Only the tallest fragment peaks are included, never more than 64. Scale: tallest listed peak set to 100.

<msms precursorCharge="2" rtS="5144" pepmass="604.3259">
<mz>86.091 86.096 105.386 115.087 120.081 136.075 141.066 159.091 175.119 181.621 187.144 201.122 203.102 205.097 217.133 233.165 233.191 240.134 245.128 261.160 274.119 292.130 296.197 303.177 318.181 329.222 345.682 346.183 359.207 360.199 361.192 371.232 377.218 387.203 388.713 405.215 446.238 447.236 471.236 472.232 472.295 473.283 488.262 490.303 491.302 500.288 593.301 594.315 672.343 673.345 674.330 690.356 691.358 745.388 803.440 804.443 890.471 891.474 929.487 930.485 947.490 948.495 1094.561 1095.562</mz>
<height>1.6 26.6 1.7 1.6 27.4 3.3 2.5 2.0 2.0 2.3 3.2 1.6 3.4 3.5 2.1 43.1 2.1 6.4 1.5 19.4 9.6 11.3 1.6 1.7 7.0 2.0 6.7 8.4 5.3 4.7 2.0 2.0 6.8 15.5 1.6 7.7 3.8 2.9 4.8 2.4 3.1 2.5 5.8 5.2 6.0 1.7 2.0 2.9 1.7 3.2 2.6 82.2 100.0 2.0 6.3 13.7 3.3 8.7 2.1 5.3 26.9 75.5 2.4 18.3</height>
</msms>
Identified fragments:
- y2+, 203.102
- y3+, 359.207
- y4+, 446.238
- y5+, 593.301
- y6+, 690.356
- y6++, 345.682
- y7+, 803.440
- y8+, 890.471
- y9+, 947.490
- y10+, 1094.561
- b2+, 261.160
- b3+, 318.181
- b4+, 405.215
- y6-H2O+, 672.343
- y9-H2O+, 929.487
- b4-H2O+, 387.203
- b5-H2O+, 500.288
- a2+, 233.165
- a4+, 377.218
- internal SL, 201.122
- internal FG, 205.097
- internal PF-CO, 217.133
- internal PF, 245.128
- internal FGS-H2O, 274.119
- internal FGS, 292.130
- internal PFSR, 488.262
- immonium L/I, 86.096
- immonium F, 120.081
Best candidate: IFGSLPFSRPS
Chance of being right: 99%
Mods: none
Calculated mass: 1206.6397 Da
Bond coverage: 9 of 10
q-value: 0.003
Protein: Uncharacterized protein At5g13310 (T31B5_130, Q9LYU5)
Protein positions: 18-28
Protein's organism: Arabidopsis thaliana
Termini: one end was not made by the enzyme
Residues whose order the peaks leave open: P10-S11

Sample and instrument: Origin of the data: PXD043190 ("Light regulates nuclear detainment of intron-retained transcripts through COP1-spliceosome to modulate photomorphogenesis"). This sample is of Arabidopsis thaliana origin. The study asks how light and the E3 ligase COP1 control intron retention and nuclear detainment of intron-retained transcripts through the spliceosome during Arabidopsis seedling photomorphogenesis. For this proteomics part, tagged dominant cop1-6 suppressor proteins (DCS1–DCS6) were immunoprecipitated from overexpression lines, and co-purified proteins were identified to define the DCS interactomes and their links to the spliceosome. Recorded for this sample: genotype: DCS3 overexpression (HA tag); treatment: immunoprecipitation bait DCS3 (HA tag). For digestion, trypsin was used. Instrument: Orbitrap Fusion; fragmentation: HCD.